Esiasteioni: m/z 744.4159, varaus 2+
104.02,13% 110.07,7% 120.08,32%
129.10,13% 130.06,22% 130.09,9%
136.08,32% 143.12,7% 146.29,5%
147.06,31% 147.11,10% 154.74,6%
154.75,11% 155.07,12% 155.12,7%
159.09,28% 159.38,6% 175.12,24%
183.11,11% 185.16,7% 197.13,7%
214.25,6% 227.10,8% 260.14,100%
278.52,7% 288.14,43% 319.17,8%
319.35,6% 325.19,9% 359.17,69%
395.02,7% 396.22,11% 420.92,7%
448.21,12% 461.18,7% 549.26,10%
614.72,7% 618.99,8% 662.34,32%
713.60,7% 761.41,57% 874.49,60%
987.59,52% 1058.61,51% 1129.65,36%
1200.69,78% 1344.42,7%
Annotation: 175.12 = y1+, 319.17 = y3+, 448.21 = y4+, 549.26 = y5+, 662.34 = y6+, 761.41 = y7+, 874.49 = y8+, 987.59 = y9+, 1058.61 = y10+, 1129.65 = y11+, 1200.69 = y12+, 288.14 = b2+, 359.17 = b3+, 147.06 = a1+, 260.14 = a2+
Leading candidate: C(pam)LAAALIVLTESGR, 0.99
Modifications: propionamide on C1
Calculated monoisotopic mass: 1486.8177 Da
Explained intensity: 66%
Bonds covered: 11 of 13
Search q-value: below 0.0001
Protein's organism: Homo sapiens

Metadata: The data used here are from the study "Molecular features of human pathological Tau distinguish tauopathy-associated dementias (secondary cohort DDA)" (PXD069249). The sample was taken from Homo sapiens. Sample details: material: brain tissue, Brodmann area 39; extract: sarkosyl-insoluble fraction; clinical group: progressive supranuclear palsy. Proteins were digested with trypsin. Instrument = Q Exactive HF; fragmentation = HCD.